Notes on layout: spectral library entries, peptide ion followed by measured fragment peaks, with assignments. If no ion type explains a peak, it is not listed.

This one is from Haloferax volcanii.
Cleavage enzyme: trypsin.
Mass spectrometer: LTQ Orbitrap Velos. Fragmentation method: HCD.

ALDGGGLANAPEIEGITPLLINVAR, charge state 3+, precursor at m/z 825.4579
[143.1182, 40] (internal-GL-28)
[157.1338, 142] (a2)
[171.1131, 69] (internal-GL)
[175.1187, 127] (y1)
[183.1493, 132] (internal-PL-28)
[185.1282, 66] (b2)
[186.0873, 57] (internal-AN)
[187.0716, 66] (internal-EG)
[197.1283, 34] (internal-IT-18)
[199.1075, 104] (internal-TP)
[211.1443, 147] (internal-PL)
[215.1407, 43] (internal-IT)
[227.1031, 223] (internal-PE)
[243.1336, 57] (internal-EI)
[257.1264, 34] (internal-ANA)
[272.1602, 45] (a3)
[285.1545, 42] (internal-NVA)
[287.0972, 48] (internal-DGGG)
[298.1419, 31] (internal-APE)
[300.1563, 67] (b3)
[312.1930, 77] (internal-ITP)
[324.2279, 113] (internal-PLL)
[328.1961, 37] (y3-17)
[340.1867, 80] (internal-PEI)
[442.2446, 33] (y4-17)
[448.2862, 31] (y8^2)
[453.2084, 47] (b6-18)
[459.2684, 107] (y4)
[469.2298, 52] (internal-PEIE)
[471.2226, 113] (b6)
[526.2496, 69] (internal-PEIEG)
[551.3522, 37] (internal-PLLIN)
[556.3112, 76] (a7)
[572.3521, 218] (y5)
[584.3039, 49] (b7)
[650.4201, 36] (internal-PLLINV)
[655.3412, 34] (b8)
[685.4368, 227] (y6)
[752.3583, 35] (b9-17)
[769.3856, 57] (b9)
[798.5187, 157] (y7)
[823.4005, 64] (b10-17)
[840.4229, 219] (b10)
[878.5572, 41] (y8-17)
[895.5743, 1000] (y8)
[996.6185, 369] (y9)
[1066.5217, 61] (b12)
[1166.7233, 162] (y11)
[1295.7655, 98] (y12)
Conf.: 0.99

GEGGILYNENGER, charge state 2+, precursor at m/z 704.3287
[102.0547, 63] (Imm-E)
[136.0756, 88] (Imm-Y)
[143.1176, 58] (internal-GI-28)
[158.0930, 41] (y1-17)
[159.0765, 173] (a2)
[171.1123, 34] (internal-GI)
[172.0718, 25] (internal-NG)
[175.1187, 193] (y1)
[187.0714, 242] (b2)
[226.0814, 34] (b3-18)
[228.1341, 116] (internal-GGI)
[244.0928, 162] (b3)
[249.1600, 77] (internal-LY-28)
[273.1195, 59] (a4)
[277.1538, 24] (internal-LY)
[278.1140, 30] (internal-YN)
[283.1030, 67] (b4-18)
[301.1141, 237] (b4)
[341.2203, 22] (internal-GGIL)
[344.1548, 24] (y3-17)
[361.1833, 60] (y3)
[386.2037, 241] (a5)
[391.1988, 24] (internal-LYN)
[396.1884, 56] (b5-18)
[407.1542, 26] (internal-YNE)
[414.1964, 46] (b5)
[458.2000, 83] (y4-17)
[475.2253, 212] (y4)
[604.2699, 99] (y5)
[701.2823, 84] (y6-17)
[718.3118, 441] (y6)
[863.3685, 21] (y7-18)
[864.3508, 83] (y7-17)
[881.3757, 1000] (y7)
[977.4338, 61] (y8-17)
[994.4600, 995] (y8)
[1107.5453, 85] (y9)
[1164.5663, 50] (y10)
[1221.5869, 169] (y11)
Conf.: 0.99

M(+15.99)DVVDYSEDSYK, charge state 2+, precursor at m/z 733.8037
[129.1022, 128] (y1-18)
[130.0864, 110] (y1-17)
[136.0756, 448] (Imm-Y)
[147.1127, 204] (y1)
[187.1082, 70] (internal-DV-28)
[199.0712, 252] (b2-64)
[215.1022, 90] (internal-DV)
[223.1076, 104] (internal-YS-28)
[235.0741, 56] (a2)
[245.0582, 105] (b2-18)
[251.1023, 203] (internal-YS)
[263.0698, 878] (b2)
[279.0971, 78] (internal-DY)
[298.1398, 456] (b3-64)
[310.1765, 231] (y2)
[314.0979, 94] (internal-SED-18)
[314.1719, 47] (internal-DVV)
[332.1090, 163] (internal-SED)
[334.1425, 178] (a3)
[344.1279, 69] (b3-18)
[348.1179, 87] (internal-DYS-18)
[362.1378, 1000] (b3)
[366.1291, 70] (internal-DYS)
[378.1665, 50] (internal-VDY)
[397.2087, 357] (y3)
[419.1421, 63] (internal-SEDS)
[495.1719, 103] (internal-DYSE)
[512.2345, 302] (y4)
[641.2778, 129] (y5)
[710.3054, 43] (y6-18)
[728.3100, 248] (y6)
[891.3712, 292] (y7)
[1006.3982, 385] (y8)
[1105.4656, 315] (y9)
[1204.5280, 40] (y10)
Conf.: 0.99